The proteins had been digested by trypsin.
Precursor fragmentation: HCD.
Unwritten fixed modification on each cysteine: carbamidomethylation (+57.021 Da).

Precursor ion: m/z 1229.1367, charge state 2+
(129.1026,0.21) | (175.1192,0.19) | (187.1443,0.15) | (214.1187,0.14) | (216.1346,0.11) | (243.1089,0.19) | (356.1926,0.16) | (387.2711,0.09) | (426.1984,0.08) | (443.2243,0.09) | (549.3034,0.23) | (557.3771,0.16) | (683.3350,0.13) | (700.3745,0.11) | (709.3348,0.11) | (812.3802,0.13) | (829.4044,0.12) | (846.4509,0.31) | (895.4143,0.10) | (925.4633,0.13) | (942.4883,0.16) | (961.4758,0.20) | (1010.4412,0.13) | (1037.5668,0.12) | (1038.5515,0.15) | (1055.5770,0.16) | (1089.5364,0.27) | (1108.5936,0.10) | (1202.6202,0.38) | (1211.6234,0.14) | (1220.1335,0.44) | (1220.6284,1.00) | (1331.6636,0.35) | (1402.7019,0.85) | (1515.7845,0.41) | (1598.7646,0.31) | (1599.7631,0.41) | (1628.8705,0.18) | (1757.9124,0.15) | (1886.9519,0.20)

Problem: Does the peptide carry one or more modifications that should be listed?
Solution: No modifications to list.

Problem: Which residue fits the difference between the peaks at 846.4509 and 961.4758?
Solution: A residue mass of 115.0269, that of aspartate (D), matches the observed gap of 115.0249.

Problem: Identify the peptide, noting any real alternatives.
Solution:
1. QNLSKEELIAELQDCEGLIVR | high

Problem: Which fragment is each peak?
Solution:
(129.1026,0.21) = ? | (175.1192,0.19) = y1 | (187.1443,0.15) = ? | (214.1187,0.14) = ? | (216.1346,0.11) = internal SK | (243.1089,0.19) = b2 | (356.1926,0.16) = b3 | (387.2711,0.09) = y3 | (426.1984,0.08) = b4-NH3 | (443.2243,0.09) = b4 | (549.3034,0.23) = ? | (557.3771,0.16) = y5 | (683.3350,0.13) = b6-NH3 | (700.3745,0.11) = ? | (709.3348,0.11) = ? | (812.3802,0.13) = b7-NH3 | (829.4044,0.12) = b7 | (846.4509,0.31) = y7 | (895.4143,0.10) = ? | (925.4633,0.13) = b8-NH3 | (942.4883,0.16) = b8 | (961.4758,0.20) = y8 | (1010.4412,0.13) = ? | (1037.5668,0.12) = b9-H2O | (1038.5515,0.15) = b9-NH3 | (1055.5770,0.16) = b9 | (1089.5364,0.27) = y9 | (1108.5936,0.10) = b10-H2O | (1202.6202,0.38) = y10 | (1211.6234,0.14) = ? | (1220.1335,0.44) = precursor-H2O++ | (1220.6284,1.00) = precursor-NH3++ | (1331.6636,0.35) = y11 | (1402.7019,0.85) = y12 | (1515.7845,0.41) = y13 | (1598.7646,0.31) = ? | (1599.7631,0.41) = ? | (1628.8705,0.18) = y14 | (1757.9124,0.15) = y15 | (1886.9519,0.20) = y16

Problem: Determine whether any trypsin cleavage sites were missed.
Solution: 1, after K5.

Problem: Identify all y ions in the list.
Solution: y1, y3, y5, y7, y8, y9, y10, y11, y12, y13, y14, y15 and y16.

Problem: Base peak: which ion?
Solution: m/z 1220.6284 is labelled precursor-NH3++, which refers to the whole peptide after loss of ammonia.

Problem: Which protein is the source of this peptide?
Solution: D-3-phosphoglycerate dehydrogenase (PHGDH, O43175), residues 34 to 54.